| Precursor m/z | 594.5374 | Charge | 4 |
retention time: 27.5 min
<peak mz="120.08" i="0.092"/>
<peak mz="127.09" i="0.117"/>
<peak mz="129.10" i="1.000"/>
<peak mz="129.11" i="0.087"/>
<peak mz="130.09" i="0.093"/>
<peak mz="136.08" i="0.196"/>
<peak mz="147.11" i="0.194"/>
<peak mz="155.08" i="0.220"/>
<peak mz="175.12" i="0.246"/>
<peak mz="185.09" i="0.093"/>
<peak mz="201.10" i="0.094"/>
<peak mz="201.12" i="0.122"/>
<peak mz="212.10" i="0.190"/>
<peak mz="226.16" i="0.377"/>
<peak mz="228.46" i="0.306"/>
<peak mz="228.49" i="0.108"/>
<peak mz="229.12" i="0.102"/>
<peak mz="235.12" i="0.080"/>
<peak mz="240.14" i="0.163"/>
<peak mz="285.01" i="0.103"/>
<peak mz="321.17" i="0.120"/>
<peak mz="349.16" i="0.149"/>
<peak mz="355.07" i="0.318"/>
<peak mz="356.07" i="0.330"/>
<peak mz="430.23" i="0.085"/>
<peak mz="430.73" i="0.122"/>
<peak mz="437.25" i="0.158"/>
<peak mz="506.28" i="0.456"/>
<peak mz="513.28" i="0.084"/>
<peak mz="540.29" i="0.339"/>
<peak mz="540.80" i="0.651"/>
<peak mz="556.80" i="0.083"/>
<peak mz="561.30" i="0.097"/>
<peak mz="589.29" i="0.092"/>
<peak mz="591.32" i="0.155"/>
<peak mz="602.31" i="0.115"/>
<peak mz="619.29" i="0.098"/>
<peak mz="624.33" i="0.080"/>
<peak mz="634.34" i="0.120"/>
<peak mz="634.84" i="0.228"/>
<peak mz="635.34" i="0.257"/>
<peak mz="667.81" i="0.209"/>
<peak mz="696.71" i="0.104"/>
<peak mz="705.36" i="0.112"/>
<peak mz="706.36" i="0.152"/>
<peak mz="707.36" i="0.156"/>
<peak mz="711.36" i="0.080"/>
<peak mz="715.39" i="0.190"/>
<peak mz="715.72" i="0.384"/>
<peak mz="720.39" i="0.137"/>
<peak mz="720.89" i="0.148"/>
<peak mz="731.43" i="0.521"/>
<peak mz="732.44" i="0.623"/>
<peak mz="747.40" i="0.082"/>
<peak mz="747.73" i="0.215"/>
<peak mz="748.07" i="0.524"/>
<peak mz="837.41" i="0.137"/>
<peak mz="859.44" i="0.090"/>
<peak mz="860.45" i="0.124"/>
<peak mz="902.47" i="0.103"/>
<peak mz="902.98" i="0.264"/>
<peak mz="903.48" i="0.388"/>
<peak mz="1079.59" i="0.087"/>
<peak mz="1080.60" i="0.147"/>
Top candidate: VEKPSPSTTNPHM(+15.99)NQSSNYLK
Conf.: fairly confident
PTMs: oxidation on M13
Elemental formula: C100H159N29O36S
Theoretical neutral mass: 2374.1223 Da
Mass error: -0.8 ppm
Backbone bonds with an ion: 6 of 20
Taxon: Homo sapiens
Neutral mass: 2374.120 Da
Stretches of unproven order: V1-E2, K3-N10, H12-Q15, S17-L20
Annotation: 129.10 [y1-H2O] | 130.09 [y1-NH3] | 136.08 [imm Y] | 147.11 [y1] | 201.12 [a2] | 229.12 [b2] | 619.29 [y10++] | 624.33 [y5] | 667.81 [y11++] | 707.36 [b7-H2O] | 711.36 [y6]

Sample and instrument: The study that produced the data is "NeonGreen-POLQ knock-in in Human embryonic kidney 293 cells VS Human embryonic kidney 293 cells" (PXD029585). Taxonomy: Homo sapiens. Conditions of this sample: strain: HEK-293T; material: nuclear extract; extract: mNeonGreen-Trap immunoprecipitation. Peptides were generated by digestion with trypsin. The fragmentation method was HCD, and the measurements were made on Orbitrap Exploris 480.